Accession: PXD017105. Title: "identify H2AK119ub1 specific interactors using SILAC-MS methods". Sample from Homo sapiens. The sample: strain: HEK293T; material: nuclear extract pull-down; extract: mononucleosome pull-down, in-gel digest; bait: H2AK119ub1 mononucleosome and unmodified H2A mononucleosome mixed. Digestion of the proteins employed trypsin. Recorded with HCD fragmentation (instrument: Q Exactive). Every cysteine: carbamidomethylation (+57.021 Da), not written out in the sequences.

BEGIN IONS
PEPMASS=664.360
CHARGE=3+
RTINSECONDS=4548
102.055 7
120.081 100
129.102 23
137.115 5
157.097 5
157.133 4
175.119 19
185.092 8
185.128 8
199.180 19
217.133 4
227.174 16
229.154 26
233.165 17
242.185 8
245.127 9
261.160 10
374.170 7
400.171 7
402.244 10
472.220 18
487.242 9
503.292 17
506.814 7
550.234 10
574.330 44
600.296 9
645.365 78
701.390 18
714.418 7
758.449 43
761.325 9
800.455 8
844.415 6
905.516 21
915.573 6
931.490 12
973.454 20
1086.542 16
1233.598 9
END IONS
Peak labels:
ion	m/z
y1	175.119
y3	402.244
y4	503.292
y5	574.330
y6	645.365
y7	758.449
y8	905.516
b2	242.185
b5	600.296
b7	844.415
b8	973.454
b9	1086.542
IA-CO internal	157.133
IA internal	185.128
PF-CO internal	217.133
LF-CO internal	233.165
PF internal	245.127
LF internal	261.160
PFE internal	374.170
immonium E	102.055
immonium F	120.081
Putative peptide: IKQDDPFELFIAATNIR
How sure: 0.99
PTMs: none; Share of listed intensity explained: 67%; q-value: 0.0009; Organism: Homo sapiens; Termini: one end was not made by the enzyme; Stretches of unproven order: I1-K2, Q3-D5, P6-F7, N15-I16